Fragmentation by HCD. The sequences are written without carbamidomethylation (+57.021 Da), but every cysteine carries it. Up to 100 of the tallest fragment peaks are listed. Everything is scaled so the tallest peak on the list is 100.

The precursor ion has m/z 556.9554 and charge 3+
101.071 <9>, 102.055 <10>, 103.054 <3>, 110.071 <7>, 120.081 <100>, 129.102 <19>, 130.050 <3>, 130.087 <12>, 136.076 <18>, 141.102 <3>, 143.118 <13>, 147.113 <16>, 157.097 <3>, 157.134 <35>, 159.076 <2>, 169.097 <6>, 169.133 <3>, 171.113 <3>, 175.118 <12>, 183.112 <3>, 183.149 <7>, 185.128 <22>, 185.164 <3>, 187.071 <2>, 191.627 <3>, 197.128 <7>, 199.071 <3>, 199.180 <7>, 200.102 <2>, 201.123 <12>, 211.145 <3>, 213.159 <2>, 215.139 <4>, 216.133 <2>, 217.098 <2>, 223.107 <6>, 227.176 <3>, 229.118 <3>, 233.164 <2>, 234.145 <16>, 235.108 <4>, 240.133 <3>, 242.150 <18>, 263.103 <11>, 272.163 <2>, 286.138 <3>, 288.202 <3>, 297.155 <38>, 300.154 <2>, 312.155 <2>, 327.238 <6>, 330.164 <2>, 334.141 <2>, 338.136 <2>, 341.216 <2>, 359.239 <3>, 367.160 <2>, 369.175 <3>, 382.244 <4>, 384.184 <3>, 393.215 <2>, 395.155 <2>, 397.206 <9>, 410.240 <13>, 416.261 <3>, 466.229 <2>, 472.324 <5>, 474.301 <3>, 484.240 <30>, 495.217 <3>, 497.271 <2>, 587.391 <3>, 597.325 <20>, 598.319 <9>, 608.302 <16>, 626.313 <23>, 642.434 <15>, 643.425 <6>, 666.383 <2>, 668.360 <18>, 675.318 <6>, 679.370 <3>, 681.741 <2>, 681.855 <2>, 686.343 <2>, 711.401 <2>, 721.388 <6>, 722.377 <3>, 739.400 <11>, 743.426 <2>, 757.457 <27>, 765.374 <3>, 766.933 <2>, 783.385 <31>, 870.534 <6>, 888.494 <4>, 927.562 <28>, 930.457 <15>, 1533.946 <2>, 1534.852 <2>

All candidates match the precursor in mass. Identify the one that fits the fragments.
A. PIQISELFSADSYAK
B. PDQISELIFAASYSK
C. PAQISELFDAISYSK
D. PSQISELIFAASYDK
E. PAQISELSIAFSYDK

C, sequence PAQISELFDAISYSK. For the b and y ions, the match counts are 3 for A, 6 for B, 14 for C, 1 for D and 8 for E.

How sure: almost certain
Explained peaks: Q immonium at 101.07, E immonium at 102.06, F immonium at 120.08, y(1)-H2O at 129.10, y(1)-NH3 at 130.09, Y immonium at 136.08, a(2) at 141.10, y(1) at 147.11, internal-AI-CO at 157.13, internal-DA-CO at 159.08, b(2) at 169.10, internal-IS-H2O at 183.11, internal-AI at 185.13, internal-DA at 187.07, internal-AQ at 200.10, internal-IS at 201.12, y(2)-H2O at 216.13, y(2) at 234.15, internal-FD-CO at 235.11, internal-QI at 242.15, internal-FD at 263.10, b(3) at 297.16, internal-DAI at 300.15, internal-ISE-H2O at 312.16, internal-ISE at 330.16, internal-FDA at 334.14, internal-SYS at 338.14, a(4) at 382.24, b(4)-NH3 at 393.22, y(3) at 397.21, b(4) at 410.24, y(4)-H2O at 466.23, y(4) at 484.24, b(5) at 497.27, y(5) at 597.33, a(6) at 598.32, b(6)-H2O at 608.30, b(6) at 626.31, y(6) at 668.36, a(7) at 711.40, b(7)-H2O at 721.39, b(7)-NH3 at 722.38, b(7) at 739.40, y(7)-H2O at 765.37, y(7) at 783.39, y(8) at 930.46